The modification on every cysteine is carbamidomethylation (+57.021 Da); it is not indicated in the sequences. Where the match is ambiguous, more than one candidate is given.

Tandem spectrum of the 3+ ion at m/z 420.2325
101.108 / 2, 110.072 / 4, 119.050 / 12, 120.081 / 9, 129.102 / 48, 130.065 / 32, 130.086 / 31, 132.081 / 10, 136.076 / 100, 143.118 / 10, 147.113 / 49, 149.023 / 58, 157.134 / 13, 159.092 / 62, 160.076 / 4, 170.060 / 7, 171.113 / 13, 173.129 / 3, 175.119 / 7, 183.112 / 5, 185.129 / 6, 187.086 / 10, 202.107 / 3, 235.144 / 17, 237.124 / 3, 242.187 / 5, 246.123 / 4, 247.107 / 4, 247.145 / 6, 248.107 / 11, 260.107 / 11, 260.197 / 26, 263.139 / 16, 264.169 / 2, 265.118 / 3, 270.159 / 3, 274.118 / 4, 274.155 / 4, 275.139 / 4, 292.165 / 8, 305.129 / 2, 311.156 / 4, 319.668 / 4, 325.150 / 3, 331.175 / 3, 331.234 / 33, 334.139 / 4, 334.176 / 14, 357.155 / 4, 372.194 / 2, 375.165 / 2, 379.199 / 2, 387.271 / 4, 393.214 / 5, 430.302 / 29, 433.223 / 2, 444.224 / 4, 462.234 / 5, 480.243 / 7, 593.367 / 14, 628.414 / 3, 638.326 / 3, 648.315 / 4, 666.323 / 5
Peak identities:
ion	m/z
y1	147.11
y2	260.20
y3	331.23
y4	430.30
y5	593.37
b2	292.17
b3	393.21
b4	480.24
b5	666.32
y1-H2O	129.10
y1-NH3	130.09
y2-H2O	242.19
b2-H2O	274.16
b2-NH3	275.14
b4-H2O	462.23
b5-H2O	648.32
b5-NH3++	325.15
a1	101.11
a2	264.17
a5	638.33
int. VA-CO	143.12
int. AL-CO	157.13
int. VA	171.11
int. AL	185.13
int. YV-CO	235.14
int. YT-CO	237.12
int. SW-CO	246.12
int. YT-H2O	247.11
int. YV	263.14
int. YT	265.12
int. SW	274.12
int. YVA	334.18
int. TSW-H2O	357.16
int. TSW	375.17
Y immonium	136.08
W immonium	159.09
Matches:
  KYTSWYVALK [confident, 99%]
Chemical formula: C62H91N13O15
Calculated monoisotopic mass: 1257.6758 Da
Matched intensity: 71%
Backbone bonds with an ion: 8 of 9
Protein's organism: Homo sapiens
Measured neutral mass: 1257.676 Da
Residues the ladder does not order: K1-Y2

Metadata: The specimen is from Homo sapiens. Recorded for this sample: material: primary fibroblasts; treatment: interleukin 1-beta; extract: cytoplasmic fraction; method: Q Exactive, data-dependent, label-free. The sample was digested using trypsin. MS2 fragmentation method: HCD.